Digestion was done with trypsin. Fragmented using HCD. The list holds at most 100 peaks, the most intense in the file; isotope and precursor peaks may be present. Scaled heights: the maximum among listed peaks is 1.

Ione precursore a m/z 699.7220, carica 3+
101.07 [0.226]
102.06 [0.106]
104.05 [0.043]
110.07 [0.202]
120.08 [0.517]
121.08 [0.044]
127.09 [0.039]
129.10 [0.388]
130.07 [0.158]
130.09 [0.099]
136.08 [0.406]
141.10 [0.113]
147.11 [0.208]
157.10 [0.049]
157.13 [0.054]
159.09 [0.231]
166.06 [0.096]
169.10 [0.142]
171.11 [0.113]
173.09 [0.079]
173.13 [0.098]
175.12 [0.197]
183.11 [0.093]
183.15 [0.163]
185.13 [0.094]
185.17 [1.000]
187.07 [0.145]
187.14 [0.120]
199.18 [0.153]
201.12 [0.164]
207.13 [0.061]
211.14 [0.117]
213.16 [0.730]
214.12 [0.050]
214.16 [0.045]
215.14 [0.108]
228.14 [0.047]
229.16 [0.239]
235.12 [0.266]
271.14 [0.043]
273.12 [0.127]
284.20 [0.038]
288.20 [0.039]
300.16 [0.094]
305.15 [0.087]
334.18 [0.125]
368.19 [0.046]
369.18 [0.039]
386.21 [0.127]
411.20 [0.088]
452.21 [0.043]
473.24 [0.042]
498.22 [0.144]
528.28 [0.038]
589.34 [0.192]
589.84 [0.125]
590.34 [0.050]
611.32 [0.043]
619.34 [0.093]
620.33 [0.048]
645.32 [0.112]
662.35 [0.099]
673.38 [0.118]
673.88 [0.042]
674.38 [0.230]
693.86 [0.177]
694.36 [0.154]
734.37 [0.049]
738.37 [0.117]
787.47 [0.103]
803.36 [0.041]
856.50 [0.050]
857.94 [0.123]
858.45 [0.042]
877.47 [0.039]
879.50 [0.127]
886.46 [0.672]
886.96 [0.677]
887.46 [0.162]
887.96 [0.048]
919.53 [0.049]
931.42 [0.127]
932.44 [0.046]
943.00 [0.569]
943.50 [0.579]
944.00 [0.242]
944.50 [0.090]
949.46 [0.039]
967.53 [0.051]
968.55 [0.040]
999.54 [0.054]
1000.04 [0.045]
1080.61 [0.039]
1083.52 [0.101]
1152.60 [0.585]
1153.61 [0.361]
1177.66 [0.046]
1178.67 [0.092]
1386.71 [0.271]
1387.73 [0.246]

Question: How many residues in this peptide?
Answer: It has 19 residues.

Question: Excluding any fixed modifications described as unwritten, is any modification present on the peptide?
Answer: No, there is none to report.

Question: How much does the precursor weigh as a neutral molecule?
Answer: Mass (neutral) 2096.144 Da, computed as (m/z − 1.00728) × 3.

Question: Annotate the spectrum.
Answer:
175.12 y1
738.37 y6
528.28 y9(2+)
1152.60 y10
645.32 y11(2+)
1386.71 y12
693.86 y12(2+)
857.94 y15(2+)
886.46 y16(2+)
943.00 y17(2+)
999.54 y18(2+)
213.16 b2
787.47 b15(2+)
877.47 y16-H2O(2+)
185.17 a2
171.11 int. IG
183.15 int. LP-CO
187.07 int. GE
187.14 int. LT-CO
211.14 int. LP
215.14 int. LT
235.12 int. PH
273.12 int. GSQ
284.20 int. LIG
334.18 int. LYG
386.21 int. IGSQ
101.07 imm Q
102.06 imm E
110.07 imm H
120.08 imm F
136.08 imm Y
121.08 imm F M+1
214.16 b2 M+1
694.36 y12(2+) M+1
858.45 y15(2+) M+1
886.96 y16(2+) M+1
887.46 y16(2+) M+2
887.96 y16(2+) M+3
943.50 y17(2+) M+1
944.00 y17(2+) M+2
944.50 y17(2+) M+3
1000.04 y18(2+) M+1
1153.61 y10 M+1

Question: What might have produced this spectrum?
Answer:
1) VLIGSQLPHPFGLTLYGER (99%)